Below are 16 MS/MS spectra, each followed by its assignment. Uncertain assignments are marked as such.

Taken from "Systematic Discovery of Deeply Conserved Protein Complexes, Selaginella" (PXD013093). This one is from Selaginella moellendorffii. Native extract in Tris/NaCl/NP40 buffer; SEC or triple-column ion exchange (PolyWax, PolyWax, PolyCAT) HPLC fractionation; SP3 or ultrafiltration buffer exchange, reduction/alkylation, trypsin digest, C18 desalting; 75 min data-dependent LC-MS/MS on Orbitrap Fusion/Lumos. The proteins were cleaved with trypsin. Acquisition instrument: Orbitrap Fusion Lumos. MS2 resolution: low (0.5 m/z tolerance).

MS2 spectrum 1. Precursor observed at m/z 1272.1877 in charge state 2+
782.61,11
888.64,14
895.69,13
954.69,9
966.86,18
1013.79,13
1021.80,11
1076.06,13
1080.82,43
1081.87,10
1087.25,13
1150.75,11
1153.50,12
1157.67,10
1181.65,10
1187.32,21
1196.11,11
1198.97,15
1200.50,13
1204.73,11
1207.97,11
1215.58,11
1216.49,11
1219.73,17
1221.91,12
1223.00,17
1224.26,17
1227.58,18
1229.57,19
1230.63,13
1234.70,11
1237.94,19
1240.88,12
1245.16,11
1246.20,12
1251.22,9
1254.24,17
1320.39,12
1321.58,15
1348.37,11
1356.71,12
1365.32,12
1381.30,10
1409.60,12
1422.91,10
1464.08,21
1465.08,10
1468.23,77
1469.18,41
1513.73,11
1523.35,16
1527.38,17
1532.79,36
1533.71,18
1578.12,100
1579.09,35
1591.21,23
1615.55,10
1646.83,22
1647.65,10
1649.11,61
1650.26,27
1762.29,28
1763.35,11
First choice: no reliable match
Observed mass: 2542.361 Da

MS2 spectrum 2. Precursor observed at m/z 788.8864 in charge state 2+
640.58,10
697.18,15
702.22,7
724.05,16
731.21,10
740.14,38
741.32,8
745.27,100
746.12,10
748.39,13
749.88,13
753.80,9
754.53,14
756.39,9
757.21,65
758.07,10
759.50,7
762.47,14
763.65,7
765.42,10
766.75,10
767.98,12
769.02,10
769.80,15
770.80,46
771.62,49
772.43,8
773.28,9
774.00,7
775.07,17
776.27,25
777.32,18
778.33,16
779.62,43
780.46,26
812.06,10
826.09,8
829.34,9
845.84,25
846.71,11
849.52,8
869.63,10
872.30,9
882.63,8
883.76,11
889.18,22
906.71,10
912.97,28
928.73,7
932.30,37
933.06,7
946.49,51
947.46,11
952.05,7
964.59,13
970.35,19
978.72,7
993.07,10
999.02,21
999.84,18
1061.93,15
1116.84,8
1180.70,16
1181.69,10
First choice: SPIVSDEAFHTM(+15.99)VK, probability 50%
Observed mass: 1575.758 Da
Assigned peaks:
m/z 640.58: y11++
m/z 745.27: y13++
m/z 779.62: prec-H2O++
m/z 849.52: y7
m/z 946.49: b9
m/z 947.46: b9 iso1
m/z 1180.70: y10
m/z 1181.69: y10 iso1

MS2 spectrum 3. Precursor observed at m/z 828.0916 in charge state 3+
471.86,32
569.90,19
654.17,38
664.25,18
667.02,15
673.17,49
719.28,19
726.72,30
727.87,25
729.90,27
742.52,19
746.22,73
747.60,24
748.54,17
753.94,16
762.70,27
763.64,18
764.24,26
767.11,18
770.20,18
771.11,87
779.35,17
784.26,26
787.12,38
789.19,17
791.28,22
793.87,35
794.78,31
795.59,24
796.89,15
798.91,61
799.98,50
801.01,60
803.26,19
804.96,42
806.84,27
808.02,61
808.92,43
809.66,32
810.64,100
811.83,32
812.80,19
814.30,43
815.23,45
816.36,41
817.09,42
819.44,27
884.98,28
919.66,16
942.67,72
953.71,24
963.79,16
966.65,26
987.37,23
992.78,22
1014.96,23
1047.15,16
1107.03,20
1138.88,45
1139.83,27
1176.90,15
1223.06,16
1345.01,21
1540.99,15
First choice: no peptide assigned
Observed mass: 2481.253 Da

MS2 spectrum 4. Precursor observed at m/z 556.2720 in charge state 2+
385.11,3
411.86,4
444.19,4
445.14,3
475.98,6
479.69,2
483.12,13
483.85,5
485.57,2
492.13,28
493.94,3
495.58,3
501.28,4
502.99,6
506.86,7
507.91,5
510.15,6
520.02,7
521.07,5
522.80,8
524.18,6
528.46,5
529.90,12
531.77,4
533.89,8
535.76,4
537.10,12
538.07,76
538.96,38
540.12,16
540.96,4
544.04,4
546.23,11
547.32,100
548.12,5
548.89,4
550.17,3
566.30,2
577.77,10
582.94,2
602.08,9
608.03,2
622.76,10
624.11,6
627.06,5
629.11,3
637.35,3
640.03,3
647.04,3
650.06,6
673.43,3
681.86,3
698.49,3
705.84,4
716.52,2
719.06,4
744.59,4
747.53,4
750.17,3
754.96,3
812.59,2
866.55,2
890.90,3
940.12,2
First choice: none found
Observed mass: 1110.529 Da

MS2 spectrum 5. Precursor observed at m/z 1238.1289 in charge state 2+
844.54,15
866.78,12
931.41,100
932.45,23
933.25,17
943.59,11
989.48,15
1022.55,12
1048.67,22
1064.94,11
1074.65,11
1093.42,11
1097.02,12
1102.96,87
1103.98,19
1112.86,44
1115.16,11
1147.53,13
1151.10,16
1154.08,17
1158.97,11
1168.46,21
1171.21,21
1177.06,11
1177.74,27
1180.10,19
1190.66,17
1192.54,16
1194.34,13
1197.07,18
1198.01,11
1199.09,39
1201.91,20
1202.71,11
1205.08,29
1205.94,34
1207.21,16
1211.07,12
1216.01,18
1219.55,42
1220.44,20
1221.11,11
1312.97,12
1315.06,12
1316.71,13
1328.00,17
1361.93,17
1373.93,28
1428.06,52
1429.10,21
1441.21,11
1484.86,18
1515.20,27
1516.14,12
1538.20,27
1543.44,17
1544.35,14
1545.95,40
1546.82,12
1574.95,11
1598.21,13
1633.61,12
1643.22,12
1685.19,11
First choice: VM(+15.99)ADLAESGASPEVPLELFSLQR, probability 35%
Observed mass: 2474.243 Da
Assigned peaks:
m/z 943.59: b10-H2O
m/z 1048.67: b11
m/z 1102.96: y9
m/z 1103.98: y9 iso1
m/z 1201.91: y10
m/z 1312.97: y11-H2O
m/z 1373.93: b14
m/z 1428.06: y12
m/z 1429.10: y12 iso1
m/z 1515.20: y13
m/z 1516.14: y13 iso1
m/z 1643.22: y15

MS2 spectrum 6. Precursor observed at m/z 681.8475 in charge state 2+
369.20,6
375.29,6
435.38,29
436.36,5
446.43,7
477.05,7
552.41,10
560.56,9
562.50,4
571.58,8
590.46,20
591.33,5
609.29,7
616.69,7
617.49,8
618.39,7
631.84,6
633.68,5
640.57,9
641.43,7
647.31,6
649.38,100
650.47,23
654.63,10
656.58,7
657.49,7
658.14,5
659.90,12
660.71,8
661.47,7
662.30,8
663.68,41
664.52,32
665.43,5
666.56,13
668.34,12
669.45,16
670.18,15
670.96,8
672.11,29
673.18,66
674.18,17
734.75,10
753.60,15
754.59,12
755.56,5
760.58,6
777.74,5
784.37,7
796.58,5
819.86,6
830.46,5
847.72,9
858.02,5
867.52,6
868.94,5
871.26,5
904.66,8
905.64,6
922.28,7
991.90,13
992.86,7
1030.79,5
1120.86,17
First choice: LEESGSSNLASLR, probability 90%
Chemical formula: C55H95N17O23 | Theoretical neutral mass: 1361.6787 Da | Error: +1.3 ppm | Share of listed intensity explained: 18% | Observed mass: 1361.680 Da
Assigned peaks:
m/z 446.43: y4
m/z 656.58: y6-NH3
m/z 673.18: prec-H2O++
m/z 760.58: y7
m/z 847.72: y8
m/z 904.66: y9
m/z 991.90: y10
m/z 992.86: y10 iso1
m/z 1120.86: y11

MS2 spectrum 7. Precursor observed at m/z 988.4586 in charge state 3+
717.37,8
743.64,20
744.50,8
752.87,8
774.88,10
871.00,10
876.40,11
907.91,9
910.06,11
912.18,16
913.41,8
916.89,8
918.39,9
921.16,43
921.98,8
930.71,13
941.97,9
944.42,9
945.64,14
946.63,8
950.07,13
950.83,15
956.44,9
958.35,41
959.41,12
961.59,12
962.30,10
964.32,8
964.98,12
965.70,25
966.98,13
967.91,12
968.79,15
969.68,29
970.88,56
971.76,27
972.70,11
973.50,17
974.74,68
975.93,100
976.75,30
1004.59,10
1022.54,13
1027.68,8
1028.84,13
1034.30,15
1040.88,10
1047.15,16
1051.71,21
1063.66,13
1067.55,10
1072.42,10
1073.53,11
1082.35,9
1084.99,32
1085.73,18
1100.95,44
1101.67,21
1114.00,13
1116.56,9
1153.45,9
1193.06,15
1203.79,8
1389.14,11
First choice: unidentified
Observed mass: 2962.354 Da

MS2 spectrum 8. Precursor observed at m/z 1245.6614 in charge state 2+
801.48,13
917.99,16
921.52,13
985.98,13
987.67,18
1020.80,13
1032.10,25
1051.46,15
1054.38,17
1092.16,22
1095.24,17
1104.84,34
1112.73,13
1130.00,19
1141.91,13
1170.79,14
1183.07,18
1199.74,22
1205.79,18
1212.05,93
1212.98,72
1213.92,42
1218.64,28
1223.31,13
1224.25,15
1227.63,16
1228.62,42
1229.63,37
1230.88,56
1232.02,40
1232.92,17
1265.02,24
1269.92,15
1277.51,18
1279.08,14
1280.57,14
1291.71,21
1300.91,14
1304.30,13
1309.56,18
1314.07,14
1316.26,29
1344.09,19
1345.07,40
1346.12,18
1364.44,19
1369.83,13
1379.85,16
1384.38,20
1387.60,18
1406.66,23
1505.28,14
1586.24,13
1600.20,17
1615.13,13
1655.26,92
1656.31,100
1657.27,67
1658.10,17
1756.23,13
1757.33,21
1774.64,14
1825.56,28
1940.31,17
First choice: LSNYVASTPDVLPEILQVEAFGK, probability 55%
Observed mass: 2489.308 Da
Assigned peaks:
m/z 1230.88: y11
m/z 1232.02: y11 iso1

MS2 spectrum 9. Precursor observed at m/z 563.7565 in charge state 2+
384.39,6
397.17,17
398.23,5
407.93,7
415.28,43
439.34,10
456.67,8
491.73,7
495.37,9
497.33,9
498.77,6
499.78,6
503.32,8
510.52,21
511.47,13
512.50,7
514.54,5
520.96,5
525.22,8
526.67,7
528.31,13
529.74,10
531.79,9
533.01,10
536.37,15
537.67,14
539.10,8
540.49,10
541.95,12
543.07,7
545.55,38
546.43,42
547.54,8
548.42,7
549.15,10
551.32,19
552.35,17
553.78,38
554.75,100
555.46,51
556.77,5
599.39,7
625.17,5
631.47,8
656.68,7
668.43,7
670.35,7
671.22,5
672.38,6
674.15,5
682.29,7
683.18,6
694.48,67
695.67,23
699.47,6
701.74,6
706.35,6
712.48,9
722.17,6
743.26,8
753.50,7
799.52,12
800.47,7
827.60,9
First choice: no confident match
Observed mass: 1125.498 Da

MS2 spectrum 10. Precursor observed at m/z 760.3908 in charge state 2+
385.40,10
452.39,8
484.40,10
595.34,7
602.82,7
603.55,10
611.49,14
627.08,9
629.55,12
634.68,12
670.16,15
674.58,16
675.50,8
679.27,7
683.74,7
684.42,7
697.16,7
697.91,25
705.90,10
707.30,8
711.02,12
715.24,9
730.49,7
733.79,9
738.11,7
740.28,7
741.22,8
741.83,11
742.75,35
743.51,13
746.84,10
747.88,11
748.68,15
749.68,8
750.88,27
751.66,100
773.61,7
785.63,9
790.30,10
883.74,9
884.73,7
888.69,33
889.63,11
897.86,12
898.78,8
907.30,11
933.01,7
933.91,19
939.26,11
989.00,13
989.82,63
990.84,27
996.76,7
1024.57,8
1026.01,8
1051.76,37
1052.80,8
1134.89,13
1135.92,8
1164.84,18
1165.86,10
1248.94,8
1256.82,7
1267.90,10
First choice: QNILYDVADALER, probability 75%
Observed mass: 1518.767 Da
Assigned peaks:
m/z 452.39: b4-NH3
m/z 603.55: y5
m/z 674.58: y6
m/z 675.50: y6 iso1
m/z 730.49: b6-NH3
m/z 751.66: prec-H2O++
m/z 773.61: y7
m/z 888.69: y8
m/z 889.63: y8 iso1
m/z 1051.76: y9
m/z 1052.80: y9 iso1
m/z 1164.84: y10
m/z 1165.86: y10 iso1

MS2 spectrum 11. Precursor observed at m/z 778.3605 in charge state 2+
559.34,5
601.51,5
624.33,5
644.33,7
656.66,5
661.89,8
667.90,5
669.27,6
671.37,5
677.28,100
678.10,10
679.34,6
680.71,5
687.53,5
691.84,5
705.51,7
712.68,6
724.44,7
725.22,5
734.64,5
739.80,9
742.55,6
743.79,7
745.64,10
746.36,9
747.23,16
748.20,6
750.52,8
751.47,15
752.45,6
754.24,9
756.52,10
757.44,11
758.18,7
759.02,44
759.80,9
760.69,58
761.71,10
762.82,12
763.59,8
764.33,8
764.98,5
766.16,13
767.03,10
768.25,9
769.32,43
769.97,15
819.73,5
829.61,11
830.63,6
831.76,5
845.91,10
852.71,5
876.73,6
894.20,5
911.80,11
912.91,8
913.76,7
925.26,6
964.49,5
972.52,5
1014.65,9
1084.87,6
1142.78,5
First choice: unassigned
Observed mass: 1554.706 Da

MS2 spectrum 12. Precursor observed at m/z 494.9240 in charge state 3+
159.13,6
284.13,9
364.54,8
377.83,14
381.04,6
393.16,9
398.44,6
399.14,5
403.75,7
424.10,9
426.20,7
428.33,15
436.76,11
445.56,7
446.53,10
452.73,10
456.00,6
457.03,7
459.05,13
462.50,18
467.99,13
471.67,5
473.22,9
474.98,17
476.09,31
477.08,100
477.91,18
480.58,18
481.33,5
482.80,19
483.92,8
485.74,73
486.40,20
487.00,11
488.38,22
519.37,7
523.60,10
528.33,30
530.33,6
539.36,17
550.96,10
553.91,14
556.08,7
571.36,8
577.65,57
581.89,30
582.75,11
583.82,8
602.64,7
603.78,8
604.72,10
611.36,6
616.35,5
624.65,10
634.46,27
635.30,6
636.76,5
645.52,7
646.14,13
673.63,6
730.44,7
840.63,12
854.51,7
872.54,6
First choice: no reliable match
Observed mass: 1481.750 Da

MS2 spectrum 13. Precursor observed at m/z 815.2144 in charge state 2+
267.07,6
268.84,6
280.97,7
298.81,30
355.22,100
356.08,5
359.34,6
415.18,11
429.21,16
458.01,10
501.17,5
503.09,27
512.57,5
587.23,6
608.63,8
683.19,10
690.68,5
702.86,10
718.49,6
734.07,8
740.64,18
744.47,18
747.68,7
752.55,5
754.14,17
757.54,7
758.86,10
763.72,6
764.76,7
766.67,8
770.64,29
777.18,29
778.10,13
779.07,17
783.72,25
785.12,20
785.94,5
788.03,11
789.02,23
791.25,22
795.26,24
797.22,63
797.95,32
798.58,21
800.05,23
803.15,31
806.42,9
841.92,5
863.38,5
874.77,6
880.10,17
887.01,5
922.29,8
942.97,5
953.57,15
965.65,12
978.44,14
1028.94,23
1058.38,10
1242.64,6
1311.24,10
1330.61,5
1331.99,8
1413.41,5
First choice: unknown
Observed mass: 1628.414 Da

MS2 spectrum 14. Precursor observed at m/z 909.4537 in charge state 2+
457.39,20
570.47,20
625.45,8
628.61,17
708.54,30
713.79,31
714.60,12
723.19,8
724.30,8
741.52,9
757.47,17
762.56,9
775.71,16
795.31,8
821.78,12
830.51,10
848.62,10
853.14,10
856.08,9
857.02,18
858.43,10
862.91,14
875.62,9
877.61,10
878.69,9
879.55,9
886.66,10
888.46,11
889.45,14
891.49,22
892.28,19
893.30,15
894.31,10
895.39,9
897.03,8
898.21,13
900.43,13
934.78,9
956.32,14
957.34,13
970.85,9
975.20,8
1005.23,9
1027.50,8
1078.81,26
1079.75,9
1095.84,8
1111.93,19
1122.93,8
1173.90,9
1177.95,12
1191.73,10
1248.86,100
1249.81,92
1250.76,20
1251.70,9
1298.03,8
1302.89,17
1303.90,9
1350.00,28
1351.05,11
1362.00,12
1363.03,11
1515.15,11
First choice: unknown
Observed mass: 1816.893 Da

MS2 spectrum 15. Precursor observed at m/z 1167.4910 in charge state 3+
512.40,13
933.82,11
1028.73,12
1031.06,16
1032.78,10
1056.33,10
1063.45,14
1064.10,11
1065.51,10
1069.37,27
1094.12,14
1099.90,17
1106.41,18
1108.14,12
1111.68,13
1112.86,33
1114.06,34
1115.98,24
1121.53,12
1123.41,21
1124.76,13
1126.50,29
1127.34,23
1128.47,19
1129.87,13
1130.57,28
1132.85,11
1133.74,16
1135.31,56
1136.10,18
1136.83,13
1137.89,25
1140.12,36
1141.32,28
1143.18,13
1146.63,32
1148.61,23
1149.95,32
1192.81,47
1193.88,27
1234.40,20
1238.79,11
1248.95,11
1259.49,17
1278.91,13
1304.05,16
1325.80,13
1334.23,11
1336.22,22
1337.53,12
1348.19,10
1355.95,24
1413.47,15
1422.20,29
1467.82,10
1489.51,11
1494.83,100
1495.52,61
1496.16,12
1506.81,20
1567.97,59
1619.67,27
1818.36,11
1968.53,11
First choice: unidentified
Observed mass: 3499.451 Da

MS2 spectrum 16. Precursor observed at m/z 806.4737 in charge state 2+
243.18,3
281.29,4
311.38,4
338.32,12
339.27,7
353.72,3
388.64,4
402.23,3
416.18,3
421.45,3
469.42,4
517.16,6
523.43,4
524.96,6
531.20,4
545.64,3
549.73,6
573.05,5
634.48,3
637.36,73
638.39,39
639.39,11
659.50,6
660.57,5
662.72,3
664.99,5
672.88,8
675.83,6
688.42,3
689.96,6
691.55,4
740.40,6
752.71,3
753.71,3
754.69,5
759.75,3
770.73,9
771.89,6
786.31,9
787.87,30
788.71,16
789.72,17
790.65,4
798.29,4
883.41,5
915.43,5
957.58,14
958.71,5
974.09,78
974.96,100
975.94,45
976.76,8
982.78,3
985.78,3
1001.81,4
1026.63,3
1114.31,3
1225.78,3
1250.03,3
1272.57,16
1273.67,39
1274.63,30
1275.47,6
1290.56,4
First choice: no reliable match
Observed mass: 1610.933 Da